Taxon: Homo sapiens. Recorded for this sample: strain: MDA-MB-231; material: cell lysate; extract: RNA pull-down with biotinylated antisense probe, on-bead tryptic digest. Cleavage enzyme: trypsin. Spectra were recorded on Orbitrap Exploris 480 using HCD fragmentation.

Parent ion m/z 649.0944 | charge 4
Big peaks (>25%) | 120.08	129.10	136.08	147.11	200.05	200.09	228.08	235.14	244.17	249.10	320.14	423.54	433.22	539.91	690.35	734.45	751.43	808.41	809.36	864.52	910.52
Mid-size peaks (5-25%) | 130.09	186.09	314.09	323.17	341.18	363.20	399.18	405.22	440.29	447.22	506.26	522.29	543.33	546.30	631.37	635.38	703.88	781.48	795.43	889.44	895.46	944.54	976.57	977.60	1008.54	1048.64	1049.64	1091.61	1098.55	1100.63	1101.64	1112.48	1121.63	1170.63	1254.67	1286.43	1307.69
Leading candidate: KYAPTEAQLNAVDALIDSM[+15.9949]SLAKK (0.90)
Mods: oxidation on M19 | Error: +0.6 ppm | Intensity explained: 31% | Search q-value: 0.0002 | Source protein: X-ray repair cross-complementing protein 5 (XRCC5, P13010) | Location: 443-466 | Measured neutral mass: 2592.348 Da | Stretches of unproven order: K1-A3, P4-E6, A7-Q8, L9-A11, D13-A14, D17-K23
Annotation: 129.10 is y1-H2O; 130.09 is y1-NH3; 136.08 is imm. Y; 147.11 is y1; 363.20 is b3; 399.18 is int. APTE; 690.35 is b6; 703.88 is y13++; 889.44 is b8; 895.46 is y8; 944.54 is y9-CH4SO; 1008.54 is y9; 1098.55 is b10-H2O; 1121.63 is y10; 1307.69 is y12